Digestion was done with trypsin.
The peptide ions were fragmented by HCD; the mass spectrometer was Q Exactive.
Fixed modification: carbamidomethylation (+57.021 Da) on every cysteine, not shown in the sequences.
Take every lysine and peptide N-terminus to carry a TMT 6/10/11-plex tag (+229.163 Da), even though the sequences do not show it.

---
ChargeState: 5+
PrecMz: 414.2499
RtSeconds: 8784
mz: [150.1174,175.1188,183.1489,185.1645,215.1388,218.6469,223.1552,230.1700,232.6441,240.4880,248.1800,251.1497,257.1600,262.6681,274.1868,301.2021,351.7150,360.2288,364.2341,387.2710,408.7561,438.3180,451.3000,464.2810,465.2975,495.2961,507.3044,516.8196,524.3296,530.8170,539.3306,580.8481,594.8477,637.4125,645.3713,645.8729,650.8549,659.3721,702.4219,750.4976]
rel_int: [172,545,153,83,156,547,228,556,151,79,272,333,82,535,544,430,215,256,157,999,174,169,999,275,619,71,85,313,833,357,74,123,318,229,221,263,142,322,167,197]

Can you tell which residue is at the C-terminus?
Arginine, symbol R.

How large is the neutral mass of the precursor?
2066.213 Da, the result of (m/z minus 1.00728) times 5.

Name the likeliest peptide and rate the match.
#1 PHVRPIMQELLHIVR: 0.99

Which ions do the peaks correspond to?
175.1188: y1, 223.1552: LH-CO internal, 230.1700: intact tag, 232.6441: b2(2+), 240.4880: b4(3+), 251.1497: LH internal, 257.1600: y2-NH3, 262.6681: y4(2+), 274.1868: y2, 351.7150: b4-NH3(2+), 360.2288: b4(2+), 364.2341: LLH internal, 387.2710: y3, 408.7561: b5(2+), 464.2810: b2, 465.2975: b6(2+), 495.2961: y8-H2O(2+), 507.3044: y4-NH3, 524.3296: y4, 530.8170: b7(2+), 594.8477: b8(2+), 637.4125: y5, 650.8549: b9-NH3(2+), 659.3721: b9(2+), 702.4219: b4-NH3, 750.4976: y6

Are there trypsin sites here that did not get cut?
It has none.

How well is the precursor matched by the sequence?
The m/z should be 414.2500 in theory, so the error is -0.3 ppm.

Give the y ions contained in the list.
y1, y2, y3, y4, y5 and y6.